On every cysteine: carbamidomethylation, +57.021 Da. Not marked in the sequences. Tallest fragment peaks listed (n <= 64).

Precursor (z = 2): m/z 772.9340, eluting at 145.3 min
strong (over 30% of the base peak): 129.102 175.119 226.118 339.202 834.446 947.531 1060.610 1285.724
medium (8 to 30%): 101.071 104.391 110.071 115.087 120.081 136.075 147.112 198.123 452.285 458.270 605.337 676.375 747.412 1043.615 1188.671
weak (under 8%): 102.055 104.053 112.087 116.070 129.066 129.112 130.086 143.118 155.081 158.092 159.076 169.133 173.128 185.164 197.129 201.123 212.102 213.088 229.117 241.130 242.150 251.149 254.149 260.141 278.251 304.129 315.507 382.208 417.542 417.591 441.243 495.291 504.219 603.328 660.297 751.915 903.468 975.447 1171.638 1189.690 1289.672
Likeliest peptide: MKPQIISAAFPVSR
ID confidence: 99%
Modifications: none | Elemental formula: C70H117N19O18S | Monoisotopic mass: 1543.8545 Da | Intensity explained: 46% | Cleavages seen: 10 of 13 | From protein: Delta-aminolevulinic acid dehydratase (hemB, A0ABR4RIH1) | Location: 1-14 | Organism: Bordetella bronchiseptica | Order not shown by the fragments: M1-K2, P11-S13
Ion assignments:
175.119  y1
458.270  y4
605.337  y5
676.375  y6
747.412  y7
834.446  y8
947.531  y9
1060.610  y10
1188.671  y11
1285.724  y12
260.141  b2
158.092  y1-NH3
441.243  y4-NH3
1171.638  y11-NH3
339.202  int. PQI
452.285  int. PQII
101.071  immonium Q
104.053  immonium M
112.087  immonium R-NH3
120.081  immonium F
129.112  immonium R

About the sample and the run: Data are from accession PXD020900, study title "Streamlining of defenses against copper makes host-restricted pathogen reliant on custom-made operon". Organism: Bordetella bronchiseptica. The study examines how Bordetella species cope with copper excess. Bacteria grown in Stainer-Scholte medium with or without 2 mM CuSO4 were analysed by shotgun proteomics of soluble and insoluble fractions to find copper-induced proteins. The sample: material: cells; medium: Stainer-Scholte medium. Proteins were cut into peptides with trypsin. The experiment used Q Exactive as its mass spectrometer.